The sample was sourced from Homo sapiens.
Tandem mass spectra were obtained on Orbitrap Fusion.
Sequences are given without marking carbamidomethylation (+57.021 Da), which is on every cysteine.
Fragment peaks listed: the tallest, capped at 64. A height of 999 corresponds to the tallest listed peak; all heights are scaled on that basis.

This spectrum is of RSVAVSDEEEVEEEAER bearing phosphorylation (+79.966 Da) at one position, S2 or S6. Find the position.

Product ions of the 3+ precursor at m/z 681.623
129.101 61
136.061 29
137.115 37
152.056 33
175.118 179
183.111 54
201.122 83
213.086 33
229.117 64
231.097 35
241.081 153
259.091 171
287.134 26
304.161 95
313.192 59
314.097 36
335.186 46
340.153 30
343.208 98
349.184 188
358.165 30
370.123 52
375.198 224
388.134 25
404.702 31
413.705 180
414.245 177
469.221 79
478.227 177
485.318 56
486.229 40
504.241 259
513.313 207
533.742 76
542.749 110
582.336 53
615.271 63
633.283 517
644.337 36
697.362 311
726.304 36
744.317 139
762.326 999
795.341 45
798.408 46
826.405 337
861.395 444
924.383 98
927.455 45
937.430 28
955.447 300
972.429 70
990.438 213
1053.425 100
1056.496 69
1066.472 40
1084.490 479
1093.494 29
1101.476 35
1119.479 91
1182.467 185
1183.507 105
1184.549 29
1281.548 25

Evidence: b3 at 343.208, b4 at 414.245 and b5 at 513.313. Fits S6. Does not fit S2. The site of modification is S6; the peptide is RSVAVS(ph)DEEEVEEEAER.

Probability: 0.99
Identified fragments:
762.326,y6
633.283,y5
1084.490,b10-H3PO4
861.395,y7
826.405,b8-H3PO4
697.362,b7-H3PO4
955.447,b9-H3PO4
504.241,y4
375.198,y3
990.438,y8
513.313,b5
349.184,b7-H3PO4 2+
1182.467,b10
413.705,b8-H3PO4 2+
175.118,y1
414.245,b4
478.227,b9-H3PO4 2+
259.091,internal EE
241.081,internal EE-H2O
744.317,y6-H2O
542.749,b10-H3PO4 2+
1053.425,b9
924.383,b8
343.208,b3
304.161,y2
1119.479,y9
201.122,internal EV-CO
972.429,y8-H2O
229.117,internal EV
615.271,y5-H2O
485.318,a5
582.336,b6-H3PO4
370.123,internal EEE-H2O
795.341,b7
486.229,y4-H2O
231.097,internal EE-CO
1101.476,y9-H2O
340.153,internal EEV-H2O
358.165,internal EEV
287.134,y2-NH3
388.134,internal EEE